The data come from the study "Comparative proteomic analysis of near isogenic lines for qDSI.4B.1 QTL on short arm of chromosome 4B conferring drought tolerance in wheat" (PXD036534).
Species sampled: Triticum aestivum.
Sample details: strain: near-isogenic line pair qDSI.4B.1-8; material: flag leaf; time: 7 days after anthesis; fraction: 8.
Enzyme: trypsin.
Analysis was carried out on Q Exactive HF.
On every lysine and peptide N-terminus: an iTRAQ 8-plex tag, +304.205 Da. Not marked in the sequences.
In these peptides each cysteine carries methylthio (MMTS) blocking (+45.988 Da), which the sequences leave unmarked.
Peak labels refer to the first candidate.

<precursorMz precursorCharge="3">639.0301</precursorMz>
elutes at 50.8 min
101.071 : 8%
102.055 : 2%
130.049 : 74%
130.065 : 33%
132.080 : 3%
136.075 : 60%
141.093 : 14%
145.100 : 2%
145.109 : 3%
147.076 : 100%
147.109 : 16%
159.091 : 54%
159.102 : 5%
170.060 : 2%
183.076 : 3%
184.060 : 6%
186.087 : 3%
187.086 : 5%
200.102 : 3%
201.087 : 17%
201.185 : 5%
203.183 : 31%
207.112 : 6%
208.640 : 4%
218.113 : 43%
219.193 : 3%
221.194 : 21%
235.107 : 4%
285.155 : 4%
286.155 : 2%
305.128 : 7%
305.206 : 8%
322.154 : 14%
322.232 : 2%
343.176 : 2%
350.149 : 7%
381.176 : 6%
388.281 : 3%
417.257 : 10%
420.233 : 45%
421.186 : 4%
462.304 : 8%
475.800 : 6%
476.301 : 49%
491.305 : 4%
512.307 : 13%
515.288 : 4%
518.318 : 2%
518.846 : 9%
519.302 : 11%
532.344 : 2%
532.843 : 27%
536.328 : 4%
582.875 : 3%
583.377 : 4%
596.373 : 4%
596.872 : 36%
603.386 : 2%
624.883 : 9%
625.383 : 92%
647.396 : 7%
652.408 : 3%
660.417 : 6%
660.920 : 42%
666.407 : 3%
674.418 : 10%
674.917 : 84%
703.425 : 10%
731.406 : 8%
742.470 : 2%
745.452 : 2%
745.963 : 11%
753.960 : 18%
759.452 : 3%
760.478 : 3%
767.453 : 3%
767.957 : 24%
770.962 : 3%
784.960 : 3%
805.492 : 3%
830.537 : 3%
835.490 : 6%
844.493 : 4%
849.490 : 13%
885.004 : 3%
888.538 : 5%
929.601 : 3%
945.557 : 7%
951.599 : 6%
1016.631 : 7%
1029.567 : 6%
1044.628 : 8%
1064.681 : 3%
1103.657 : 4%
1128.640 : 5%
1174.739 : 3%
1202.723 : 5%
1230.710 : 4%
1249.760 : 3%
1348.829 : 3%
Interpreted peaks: y1+ at 147.076; y2+ at 218.113; y3+ at 381.176; b1+ at 420.233; b2+ at 519.302; b3+ at 951.599; b3++ at 476.301; b4+ at 1064.681; b4++ at 532.843; b5++ at 596.872; b6+ at 1249.760; b6++ at 625.383; b7+ at 1348.829; b7++ at 674.917; b8++ at 767.957; b9++ at 849.490; b10++ at 885.004; y1-NH3+ at 130.049; y2-H2O+ at 200.102; y2-NH3+ at 201.087; b5-H2O+ at 1174.739; b7-NH3++ at 666.407; a2+ at 491.305; int(QG) at 186.087; int(YA-CO) at 207.112; int(YA) at 235.107; int(QGV) at 285.155; int(VW) at 286.155; int(WY-CO) at 322.154; int(GVW) at 343.176; int(WY) at 350.149; int(WYA) at 421.186; imm Q at 101.071; imm Y at 136.075; imm W at 159.091
Proposed peptides:
  DVKIQGVWYAQ (prob. 90%)
Modifications: only the fixed ones; Chemical formula: C75[13C]14H139N21[15N]2O23; Calculated mass: 1914.0825 Da; Precursor error: -7.3 ppm; Intensity explained: 64%; Cleavages seen: 10 of 10; Precursor neutral mass: 1914.068 Da; Cleavage: one end was not made by the enzyme; Order taken from the database: none